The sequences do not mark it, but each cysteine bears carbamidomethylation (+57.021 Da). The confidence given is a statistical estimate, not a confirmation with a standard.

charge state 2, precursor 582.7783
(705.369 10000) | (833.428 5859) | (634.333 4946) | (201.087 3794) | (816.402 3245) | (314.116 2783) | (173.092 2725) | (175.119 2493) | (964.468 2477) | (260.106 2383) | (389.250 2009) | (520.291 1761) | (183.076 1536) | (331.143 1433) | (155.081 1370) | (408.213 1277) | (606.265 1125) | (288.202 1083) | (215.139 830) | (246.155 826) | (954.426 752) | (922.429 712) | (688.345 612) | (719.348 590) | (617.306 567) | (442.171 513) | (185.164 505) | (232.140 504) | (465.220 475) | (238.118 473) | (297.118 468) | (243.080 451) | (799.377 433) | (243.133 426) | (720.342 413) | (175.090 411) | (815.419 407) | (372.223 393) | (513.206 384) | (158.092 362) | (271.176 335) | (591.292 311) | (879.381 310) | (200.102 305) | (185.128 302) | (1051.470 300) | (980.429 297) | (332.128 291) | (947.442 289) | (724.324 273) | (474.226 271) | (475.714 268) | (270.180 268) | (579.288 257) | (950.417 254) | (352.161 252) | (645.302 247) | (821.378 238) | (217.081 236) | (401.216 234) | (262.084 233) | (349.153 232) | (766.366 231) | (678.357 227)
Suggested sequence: EAMQANMTLR
Match confidence: 0.99
Precursor mass error: -0.6 ppm; Bonds covered: 8 of 9; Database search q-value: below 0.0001; Protein match: Aspartate--tRNA(Asp/Asn) ligase (aspS, Q5LUX6); Residues: 136-145; Species: Ruegeria pomeroyi; Observed mass: 1163.542 Da
Explained peaks:
175.119: y1
288.202: y2
389.250: y3
520.291: y4
634.333: y5
705.369: y6
833.428: y7
964.468: y8
201.087: b2
332.128: b3
158.092: y1-NH3
271.176: y2-NH3
372.223: y3-NH3
617.306: y5-NH3
688.345: y6-NH3
815.419: y7-H2O
816.402: y7-NH3
408.213: y7-H2O²⁺
947.442: y8-NH3
474.226: y8-NH3²⁺
183.076: b2-H2O
314.116: b3-H2O
442.171: b4-H2O
513.206: b5-H2O
173.092: a2
200.102: int. QA
215.139: int. TL
260.106: int. MQ
331.143: int. AMQ
Probable co-eluting peptide: IETTEMIDGR/2 at m/z 582.78, with y2 232.140, b2 243.133, y5 591.292, y7 821.378, y8 922.429, y9 1051.470

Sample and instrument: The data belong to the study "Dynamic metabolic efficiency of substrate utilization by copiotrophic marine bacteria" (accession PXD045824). Organisms in this study: Alteromonas macleodii and Ruegeria pomeroyi DSS-3. Sample conditions: strain: DSS-3; material: cells; medium: acetate. Cleaved with trypsin. Spectrometer: Orbitrap Fusion.